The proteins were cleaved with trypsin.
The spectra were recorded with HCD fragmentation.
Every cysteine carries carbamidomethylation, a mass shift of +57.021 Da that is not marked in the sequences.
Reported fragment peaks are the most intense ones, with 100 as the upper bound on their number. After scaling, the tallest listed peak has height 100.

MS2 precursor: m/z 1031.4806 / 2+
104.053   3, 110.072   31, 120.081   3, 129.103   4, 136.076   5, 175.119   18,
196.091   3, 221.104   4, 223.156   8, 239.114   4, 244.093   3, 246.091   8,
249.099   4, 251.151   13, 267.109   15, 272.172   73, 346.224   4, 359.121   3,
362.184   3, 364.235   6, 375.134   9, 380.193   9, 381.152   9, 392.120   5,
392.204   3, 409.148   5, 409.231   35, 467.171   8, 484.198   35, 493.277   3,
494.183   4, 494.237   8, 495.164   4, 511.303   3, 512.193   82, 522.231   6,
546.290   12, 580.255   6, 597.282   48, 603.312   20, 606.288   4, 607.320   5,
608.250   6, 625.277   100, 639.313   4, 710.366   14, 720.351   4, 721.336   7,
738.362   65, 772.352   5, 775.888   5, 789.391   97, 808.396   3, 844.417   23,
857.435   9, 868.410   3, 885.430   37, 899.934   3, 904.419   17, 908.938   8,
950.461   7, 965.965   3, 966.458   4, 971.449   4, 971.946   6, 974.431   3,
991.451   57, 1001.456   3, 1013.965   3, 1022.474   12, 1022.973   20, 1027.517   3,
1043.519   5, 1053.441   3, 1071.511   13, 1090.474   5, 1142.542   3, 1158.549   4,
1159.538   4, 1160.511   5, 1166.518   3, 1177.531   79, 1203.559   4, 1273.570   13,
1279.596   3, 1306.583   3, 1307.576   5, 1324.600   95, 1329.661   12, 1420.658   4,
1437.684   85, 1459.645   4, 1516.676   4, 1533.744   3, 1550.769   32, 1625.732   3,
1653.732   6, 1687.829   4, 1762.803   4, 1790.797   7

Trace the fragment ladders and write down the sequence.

The neutral mass of the precursor (m/z 1031.4806, 2+) is 2060.947 Da.

y series, C-terminal residue first, counted from water plus a proton (19.018):
y1 175.119: +156.101 = R
y2 272.172: +97.053 = P
y3 409.231: +137.059 = H
y4 546.290: +137.059 = H
y5 603.312: +57.022 = G
y6 789.391: +186.079 = W
y7 904.419: +115.028 = D
y8 991.451: +87.032 = S
y9 1177.531: +186.080 = W
y10 1324.600: +147.069 = F
y11 1437.684: +113.084 = L/I
y12 1550.769: +113.085 = L/I
y13 1687.829: +137.060 = H
End of the y ladder to MH+: 374.12 = an unresolved gap

Reading from the N-terminal end, the b series starts at a proton (1.007):
b2 246.091: +245.084 = perhaps M + N (order unknown)
b3 375.134: +129.043 = E
b4 512.193: +137.059 = H
b5 625.277: +113.084 = L/I
b6 738.362: +113.085 = L/I
b7 885.430: +147.068 = F
b8 1071.511: +186.081 = W
b9 1158.549: +87.038 = S
b10 1273.570: +115.021 = D
b11 1459.645: +186.075 = W
b12 1516.676: +57.031 = G
b13 1653.732: +137.056 = H
b14 1790.797: +137.065 = H
Interval from the last b ion to the full peptide (MH+ less H2O): 253.15 = perhaps P + R (order unknown)

What the steps support is [245.084]EHLLFWSDWGHHPR; they leave the rest open. L is written for L/I.

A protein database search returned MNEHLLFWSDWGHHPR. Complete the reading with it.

245.084 Da is MN, whose residues add up to 245.083.
Calculated mass 2060.943 Da; observed 2060.947 Da.

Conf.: 0.99
Fragment annotation:
625.277,b5
789.391,y6
1324.600,y10
1437.684,y11
512.193,b4
1177.531,y9
272.172,y2
738.362,b6
991.451,y8
597.282,a5
885.430,b7
484.198,a4
409.231,y3
1550.769,y12
110.072,imm H
844.417,y13²⁺
603.312,y5
1022.973,prec-NH3²⁺
175.119,y1
904.419,y7
267.109,internal-EH
710.366,a6
1071.511,b8
251.151,internal-HL
1273.570,b10
546.290,y4
1022.474,prec-H2O²⁺
375.134,b3
380.193,internal-EHL
857.435,a7
381.152,internal-NEH
246.091,b2
223.156,internal-HL-CO
908.938,y14²⁺
494.237,internal-NEHL
1790.797,b14
721.336,b6-NH3
364.235,internal-HLL
1653.732,b13
608.250,b5-NH3
775.888,y12²⁺
1160.511,y9-NH3
1043.519,a8
1307.576,y10-NH3
494.183,b4-H2O
1687.829,y13
966.458,y15²⁺ isotope
1420.658,y11-NH3
1516.676,b12
1158.549,b9
1762.803,a14
720.351,b6-H2O
249.099,internal-EH-H2O
1459.645,b11
495.164,b4-NH3
239.114,internal-EH-CO
362.184,internal-EHL-H2O
899.934,y14-H2O²⁺
965.965,y15²⁺
868.410,b7-NH3
1306.583,y10-H2O
120.081,imm F
392.204,y3-NH3
1625.732,a13
244.093,internal-NE
104.053,imm M
1533.744,y12-NH3
493.277,internal-EHLL
974.431,y8-NH3
511.303,internal-HLLF